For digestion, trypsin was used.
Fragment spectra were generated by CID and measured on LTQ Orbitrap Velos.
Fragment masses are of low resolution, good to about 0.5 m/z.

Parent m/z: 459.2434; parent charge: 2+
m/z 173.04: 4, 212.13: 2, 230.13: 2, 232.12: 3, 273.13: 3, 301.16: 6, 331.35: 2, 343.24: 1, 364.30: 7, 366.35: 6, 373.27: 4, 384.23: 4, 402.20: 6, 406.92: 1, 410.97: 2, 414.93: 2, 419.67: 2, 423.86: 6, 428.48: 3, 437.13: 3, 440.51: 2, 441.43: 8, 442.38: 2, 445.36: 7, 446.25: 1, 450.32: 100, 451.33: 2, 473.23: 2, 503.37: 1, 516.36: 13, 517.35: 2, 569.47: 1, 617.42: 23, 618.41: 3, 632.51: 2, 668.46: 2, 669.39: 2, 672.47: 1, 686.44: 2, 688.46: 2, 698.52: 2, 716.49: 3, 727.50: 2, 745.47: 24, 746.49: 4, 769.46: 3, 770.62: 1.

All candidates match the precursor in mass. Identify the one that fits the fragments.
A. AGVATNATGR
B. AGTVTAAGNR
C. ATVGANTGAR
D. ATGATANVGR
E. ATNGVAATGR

It is D, ATGATANVGR.

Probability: 99%
Marked peaks: 450.32 -> precursor-H2O^2+ | 745.47 -> y(8) | 617.42 -> y(6) | 516.36 -> y(5) | 445.36 -> y(4) | 301.16 -> b(4) | 423.86 -> y(9)^2+ | 402.20 -> b(5) | 746.49 -> y(8) M+1 | 173.04 -> b(2) | 373.27 -> y(8)^2+ | 384.23 -> b(5)-H2O | 273.13 -> a(4) | 232.12 -> y(2) | 618.41 -> y(6) M+1 | 668.46 -> b(8)-H2O | 688.46 -> y(7) | 212.13 -> b(3)-H2O | 517.35 -> y(5) M+1 | 686.44 -> b(8) | 446.25 -> y(4) M+1